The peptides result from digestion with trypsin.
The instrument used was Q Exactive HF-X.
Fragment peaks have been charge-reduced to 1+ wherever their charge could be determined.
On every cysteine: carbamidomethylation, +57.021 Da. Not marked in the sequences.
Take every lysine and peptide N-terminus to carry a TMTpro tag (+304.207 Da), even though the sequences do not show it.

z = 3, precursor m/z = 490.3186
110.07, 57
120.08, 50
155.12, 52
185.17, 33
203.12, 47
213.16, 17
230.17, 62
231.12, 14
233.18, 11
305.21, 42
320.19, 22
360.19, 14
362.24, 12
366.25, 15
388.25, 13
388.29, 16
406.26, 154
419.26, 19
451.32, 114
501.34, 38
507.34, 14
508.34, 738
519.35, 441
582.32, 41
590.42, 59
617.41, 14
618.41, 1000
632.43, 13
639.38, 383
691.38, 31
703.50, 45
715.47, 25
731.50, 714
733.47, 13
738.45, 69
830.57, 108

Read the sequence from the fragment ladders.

The precursor is at m/z 490.3186, its charge is 3+, and its neutral mass is 1467.934 Da.

Beginning at water plus a proton (19.018), read the y ions from the C-terminus:
y1 451.32: +432.30 = K(+304.21)
y2 508.34: +57.02 = G
y3 639.38: +131.04 = M
y4 738.45: +99.07 = V
Delta mass, final y ion to intact peptide (MH+): 730.49 = residues not identified by this step

Beginning at a proton (1.007), read the b ions from the N-terminus:
b1 406.26: +405.25 = T with the terminal +304.21
b2 519.35: +113.09 = L/I
b3 618.41: +99.06 = V
b4 731.50: +113.09 = L/I
b5 830.57: +99.07 = V
What is left from the last b ion to MH+ less water: 620.36 = residues not identified by this step

Answer: the peptide is TIVLVMGK, with calculated mass 1467.934 Da. Note that the steps do not separate L from I.

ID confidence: high, 99%
Ions assigned: internal IV-CO (185.17); internal VM-CO (203.12); internal IV (213.16); internal VM (231.12); tag ion (305.21); y3(2+) (320.19); b1 (406.26); y1 (451.32); b2-H2O (501.34); y2 (508.34); b2 (519.35); a3 (590.42); b3 (618.41); y3 (639.38); a4 (703.50); b4 (731.50); y4 (738.45); b5 (830.57)